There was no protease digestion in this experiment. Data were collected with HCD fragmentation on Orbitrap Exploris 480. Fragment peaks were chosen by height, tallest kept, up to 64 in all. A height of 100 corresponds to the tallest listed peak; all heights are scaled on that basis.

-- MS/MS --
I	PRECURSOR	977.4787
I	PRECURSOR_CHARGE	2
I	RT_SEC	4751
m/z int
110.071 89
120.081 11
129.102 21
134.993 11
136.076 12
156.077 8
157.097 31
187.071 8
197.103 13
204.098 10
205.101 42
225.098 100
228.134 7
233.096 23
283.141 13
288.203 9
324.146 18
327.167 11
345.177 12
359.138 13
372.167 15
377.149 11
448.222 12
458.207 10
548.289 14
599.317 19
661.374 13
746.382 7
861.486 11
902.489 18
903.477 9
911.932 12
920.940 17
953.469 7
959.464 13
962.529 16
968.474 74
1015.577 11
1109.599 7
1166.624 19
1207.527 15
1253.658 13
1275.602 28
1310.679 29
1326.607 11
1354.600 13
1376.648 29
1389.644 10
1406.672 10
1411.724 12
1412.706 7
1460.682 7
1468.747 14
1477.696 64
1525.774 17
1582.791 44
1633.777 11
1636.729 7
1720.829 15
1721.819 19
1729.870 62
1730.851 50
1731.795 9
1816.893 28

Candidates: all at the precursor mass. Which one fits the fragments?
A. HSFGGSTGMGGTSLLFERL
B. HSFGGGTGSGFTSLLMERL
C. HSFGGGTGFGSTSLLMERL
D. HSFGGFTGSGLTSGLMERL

Answer: B
The b and y ion matches total 9 for A, 19 for B, 17 for C and 12 for D.

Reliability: 99%
Fragment matches: 110.07 (immonium H); 120.08 (immonium F); 197.10 (a2); 225.10 (b2); 288.20 (y2); 372.17 (b3); 548.29 (y4); 661.37 (y5); 861.49 (y7); 911.93 (b18++); 962.53 (y8); 968.47 (precursor-H2O++); 1109.60 (y9); 1166.62 (y10); 1253.66 (y11); 1310.68 (y12); 1406.67 (b15); 1411.72 (y13); 1468.75 (y14); 1525.77 (y15); 1582.79 (y16); 1729.87 (y17); 1816.89 (y18)